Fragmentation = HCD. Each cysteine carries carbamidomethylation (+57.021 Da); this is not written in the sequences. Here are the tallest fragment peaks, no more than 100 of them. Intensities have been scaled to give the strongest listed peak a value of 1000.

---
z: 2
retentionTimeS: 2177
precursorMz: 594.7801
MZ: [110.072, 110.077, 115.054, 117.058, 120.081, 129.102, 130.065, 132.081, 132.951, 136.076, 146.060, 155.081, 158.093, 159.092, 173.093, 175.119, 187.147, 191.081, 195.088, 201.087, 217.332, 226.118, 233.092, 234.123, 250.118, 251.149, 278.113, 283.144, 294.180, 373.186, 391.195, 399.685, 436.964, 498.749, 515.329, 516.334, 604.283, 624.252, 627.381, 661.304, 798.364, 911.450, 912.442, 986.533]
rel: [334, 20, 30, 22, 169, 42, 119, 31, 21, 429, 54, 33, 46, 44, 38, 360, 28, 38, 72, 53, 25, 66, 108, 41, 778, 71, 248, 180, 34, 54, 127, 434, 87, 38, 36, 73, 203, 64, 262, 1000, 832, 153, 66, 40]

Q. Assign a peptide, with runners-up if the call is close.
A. {"NYIHGWQDR": "high, 99%"}

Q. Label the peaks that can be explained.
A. 661.304 is y5, 798.364 is y6, 250.118 is a2, 399.685 is y6++, 136.076 is immonium Y, 175.119 is y1, 110.072 is immonium H, 278.113 is b2, 604.283 is y4, 911.450 is y7, 391.195 is b3, 195.088 is internal HG, 251.149 is internal IH, 373.186 is b3-H2O, 158.093 is y1-NH3, 159.092 is immonium W

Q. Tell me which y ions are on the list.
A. y1, y4, y5, y6 and y7.